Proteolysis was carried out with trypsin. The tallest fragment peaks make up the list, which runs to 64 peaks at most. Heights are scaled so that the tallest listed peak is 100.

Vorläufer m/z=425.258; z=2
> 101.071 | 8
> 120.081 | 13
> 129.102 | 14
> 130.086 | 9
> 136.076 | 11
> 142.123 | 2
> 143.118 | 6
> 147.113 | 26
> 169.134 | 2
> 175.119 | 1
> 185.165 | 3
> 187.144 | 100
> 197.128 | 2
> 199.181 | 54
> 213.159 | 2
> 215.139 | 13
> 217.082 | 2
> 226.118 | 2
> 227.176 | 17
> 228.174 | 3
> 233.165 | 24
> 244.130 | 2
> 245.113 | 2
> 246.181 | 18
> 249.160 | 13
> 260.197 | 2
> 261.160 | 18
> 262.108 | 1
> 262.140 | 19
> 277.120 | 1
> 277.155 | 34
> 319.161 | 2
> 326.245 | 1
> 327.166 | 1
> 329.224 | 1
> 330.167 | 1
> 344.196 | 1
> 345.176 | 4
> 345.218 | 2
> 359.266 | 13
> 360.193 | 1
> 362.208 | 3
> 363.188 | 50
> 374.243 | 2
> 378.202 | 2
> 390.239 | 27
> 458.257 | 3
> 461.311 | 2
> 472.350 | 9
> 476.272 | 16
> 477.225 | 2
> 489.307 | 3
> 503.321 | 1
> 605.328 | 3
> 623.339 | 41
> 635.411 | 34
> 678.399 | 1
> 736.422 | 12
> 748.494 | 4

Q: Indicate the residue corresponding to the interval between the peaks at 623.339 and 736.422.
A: Measured gap 113.083 versus residue mass 113.084: a match to leucine or isoleucine (L/I).

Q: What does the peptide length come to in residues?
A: 7 amino acid residues.

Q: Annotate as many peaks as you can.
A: y1 +K = 147.113, y2 +D = 262.140, y3 +T = 363.188, y4 +I = 476.272, y5 +F = 623.339, y6 +L = 736.422, b2 +LL = 227.176, b3 +F = 374.243, y1-H2O = 129.102, y1-NH3 = 130.086, y2-H2O = 244.130, y2-NH3 = 245.113, y3-H2O = 345.176, y4-H2O = 458.257, y5-H2O = 605.328, a2 = 199.181, internal-TD = 217.082, internal-LF-CO = 233.165, internal-LF = 261.160, internal-ITD = 330.167, internal-FIT-H2O = 344.196, internal-FIT = 362.208, F immonium = 120.081

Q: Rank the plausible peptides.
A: LLFITDK
Estimated confidence: very strong
Lower-ranked matches: -
Probable second peptide in the scan: TLYLLVK (2+, m/z 425.28): b2 = 215.139, y2 = 246.181, y3 = 359.266, b3 = 378.202, y4 = 472.350, y5 = 635.411, y6 = 748.494